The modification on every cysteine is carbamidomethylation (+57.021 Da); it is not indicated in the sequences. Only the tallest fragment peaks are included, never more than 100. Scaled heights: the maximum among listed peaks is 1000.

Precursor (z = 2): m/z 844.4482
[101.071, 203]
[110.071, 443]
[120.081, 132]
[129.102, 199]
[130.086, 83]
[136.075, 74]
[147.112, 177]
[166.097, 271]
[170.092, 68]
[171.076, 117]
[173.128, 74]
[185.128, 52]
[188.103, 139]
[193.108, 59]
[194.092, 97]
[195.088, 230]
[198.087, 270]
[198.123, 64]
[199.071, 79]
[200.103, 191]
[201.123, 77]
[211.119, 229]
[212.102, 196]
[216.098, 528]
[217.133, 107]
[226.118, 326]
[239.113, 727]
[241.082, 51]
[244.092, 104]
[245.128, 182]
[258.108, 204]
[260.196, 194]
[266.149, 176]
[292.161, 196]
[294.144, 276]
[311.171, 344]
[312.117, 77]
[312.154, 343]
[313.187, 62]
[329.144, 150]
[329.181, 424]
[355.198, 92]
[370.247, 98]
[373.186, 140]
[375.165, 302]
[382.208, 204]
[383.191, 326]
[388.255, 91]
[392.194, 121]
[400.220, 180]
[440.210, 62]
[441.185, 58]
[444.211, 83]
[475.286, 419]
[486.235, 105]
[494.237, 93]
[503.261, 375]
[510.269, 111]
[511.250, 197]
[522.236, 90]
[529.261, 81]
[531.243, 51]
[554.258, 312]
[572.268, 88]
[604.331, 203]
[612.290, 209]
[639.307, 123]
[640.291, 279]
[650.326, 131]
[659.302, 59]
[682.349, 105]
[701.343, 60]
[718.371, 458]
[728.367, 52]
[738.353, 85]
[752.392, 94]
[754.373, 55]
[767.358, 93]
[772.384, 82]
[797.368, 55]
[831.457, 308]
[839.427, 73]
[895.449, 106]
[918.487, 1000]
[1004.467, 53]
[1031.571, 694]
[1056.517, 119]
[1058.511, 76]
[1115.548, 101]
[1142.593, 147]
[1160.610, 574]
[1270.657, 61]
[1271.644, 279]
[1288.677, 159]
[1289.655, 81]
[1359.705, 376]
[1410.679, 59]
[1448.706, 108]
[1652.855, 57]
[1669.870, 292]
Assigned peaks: a1 101.071 | y1-H2O 129.102 | y1-NH3 130.086 | y1 147.112 | internal SL-CO 173.128 | internal LA 185.128 | a2 188.103 | b2-H2O 198.087 | b2-NH3 199.071 | internal AQ 200.103 | internal SL 201.123 | b2 216.098 | internal NE 244.092 | internal QE 258.108 | y2 260.196 | b3-H2O 311.171 | b3-NH3 312.154 | internal LAQ 313.187 | internal AQE 329.144 | b3 329.181 | y3-H2O 370.247 | b4-H2O 382.208 | b4-NH3 383.191 | y3 388.255 | b4 400.220 | internal SLNE 444.211 | y4 475.286 | b5-H2O 510.269 | b5-NH3 511.250 | y5 604.331 | b6-H2O 639.307 | b6-NH3 640.291 | y6-NH3 701.343 | y6 718.371 | b7-H2O 752.392 | y7 831.457 | b8-H2O 839.427 | y8 918.487 | y9 1031.571 | y10-H2O 1142.593 | y10 1160.610 | y11-H2O 1270.657 | y11-NH3 1271.644 | y11 1288.677 | y12 1359.705 | b13-H2O 1410.679
Peptide call: QSLAQELSLNESQIK
P(correct): 99%
Modified residues: none; Calculated mass: 1686.8788 Da; Error: +1.8 ppm; Explained intensity: 57%; Bonds covered: 13 of 14; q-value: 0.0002; Neutral mass: 1686.882 Da

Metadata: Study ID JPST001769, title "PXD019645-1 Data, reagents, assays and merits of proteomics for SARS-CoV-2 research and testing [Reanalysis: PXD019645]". Proteins were digested with trypsin. Spectra from Orbitrap Fusion Lumos.